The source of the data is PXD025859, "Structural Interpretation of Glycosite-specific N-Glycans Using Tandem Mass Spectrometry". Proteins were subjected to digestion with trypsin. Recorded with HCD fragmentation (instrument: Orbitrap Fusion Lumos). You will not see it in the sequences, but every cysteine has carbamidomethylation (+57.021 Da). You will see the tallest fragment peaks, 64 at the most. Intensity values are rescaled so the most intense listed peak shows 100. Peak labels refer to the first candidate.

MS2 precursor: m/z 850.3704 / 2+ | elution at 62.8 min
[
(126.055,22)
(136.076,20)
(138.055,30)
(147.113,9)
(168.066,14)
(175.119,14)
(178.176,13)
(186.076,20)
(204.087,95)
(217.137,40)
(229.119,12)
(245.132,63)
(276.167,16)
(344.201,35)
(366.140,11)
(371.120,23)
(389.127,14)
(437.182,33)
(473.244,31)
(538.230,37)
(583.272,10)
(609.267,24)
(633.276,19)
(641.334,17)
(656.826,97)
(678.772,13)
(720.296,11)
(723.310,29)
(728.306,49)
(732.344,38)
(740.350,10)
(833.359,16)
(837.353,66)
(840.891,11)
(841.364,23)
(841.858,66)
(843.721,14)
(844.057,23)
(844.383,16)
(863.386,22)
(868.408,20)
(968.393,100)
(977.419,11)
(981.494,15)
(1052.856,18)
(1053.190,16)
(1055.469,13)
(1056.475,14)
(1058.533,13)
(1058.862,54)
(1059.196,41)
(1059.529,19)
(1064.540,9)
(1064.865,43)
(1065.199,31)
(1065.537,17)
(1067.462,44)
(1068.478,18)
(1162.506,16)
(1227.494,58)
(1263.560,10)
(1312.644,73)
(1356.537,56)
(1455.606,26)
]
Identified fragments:
175.119 y1
276.167 y2
723.310 y6
837.353 y7
968.393 y8
1067.462 y9
1227.494 y10
1356.537 y11
678.772 y11^2+
1455.606 y12
728.306 y12^2+
245.132 b2
344.201 b3
473.244 b4
633.276 b5
732.344 b6
863.386 b7
977.419 b8
217.137 a2
841.364 p-H2O^2+
841.858 p-NH3^2+
229.119 internal-VE
Candidate: MIVECVMNN[+0.9840]ATCTR
Certainty: 0.35